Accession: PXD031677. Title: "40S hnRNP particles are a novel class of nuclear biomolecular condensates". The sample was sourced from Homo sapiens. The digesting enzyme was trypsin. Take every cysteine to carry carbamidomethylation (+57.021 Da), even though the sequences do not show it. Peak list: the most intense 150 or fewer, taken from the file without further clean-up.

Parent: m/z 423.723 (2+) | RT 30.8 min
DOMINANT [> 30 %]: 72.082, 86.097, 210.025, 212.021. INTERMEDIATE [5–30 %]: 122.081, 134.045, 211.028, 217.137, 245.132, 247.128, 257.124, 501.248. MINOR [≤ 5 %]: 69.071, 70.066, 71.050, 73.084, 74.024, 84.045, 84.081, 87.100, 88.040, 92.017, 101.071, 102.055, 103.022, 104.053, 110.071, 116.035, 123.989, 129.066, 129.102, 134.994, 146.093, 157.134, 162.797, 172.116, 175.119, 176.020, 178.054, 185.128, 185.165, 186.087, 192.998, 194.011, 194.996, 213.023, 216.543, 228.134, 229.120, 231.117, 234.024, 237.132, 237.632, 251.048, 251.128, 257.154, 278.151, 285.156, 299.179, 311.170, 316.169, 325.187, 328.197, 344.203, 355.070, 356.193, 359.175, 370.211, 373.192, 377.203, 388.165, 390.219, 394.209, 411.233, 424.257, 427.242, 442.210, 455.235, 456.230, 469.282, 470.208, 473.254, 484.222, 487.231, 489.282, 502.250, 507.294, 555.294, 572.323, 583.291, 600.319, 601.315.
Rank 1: MIAGQVLD
Assignment confidence: secure
Not ruled out: none close
Mods: none; Intensity explained: 54%; Cleavages seen: 6 of 7; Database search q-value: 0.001; From protein: Heterogeneous nuclear ribonucleoproteins C1/C2 (HNRNPC, P07910); Residues: 74-81; Taxon: Homo sapiens; Observed mass: 845.431 Da; Order not fixed by the main ion series: M1-I2
Interpreted peaks:
86.097	imm. L/I
72.082	imm. V
134.045	y1
217.137	a2
257.124	internal-AGQ
501.248	b5
247.128	y2
245.132	b2
104.053	imm. M
356.193	internal-AGQV
88.040	imm. D
87.100	imm. L/I isotope
101.071	imm. Q
600.319	b6
316.169	b3
116.035	y1-H2O
370.211	internal-IAGQ
84.045	imm. Q-NH3
186.087	internal-GQ
502.250	b5 isotope
185.128	internal-IA
129.066	internal-AG
473.254	a5
484.222	b5-NH3
157.134	internal-IA-CO
285.156	internal-GQV
572.323	a6
373.192	b4
583.291	b6-NH3
229.120	y2-H2O
73.084	imm. V isotope
228.134	internal-QV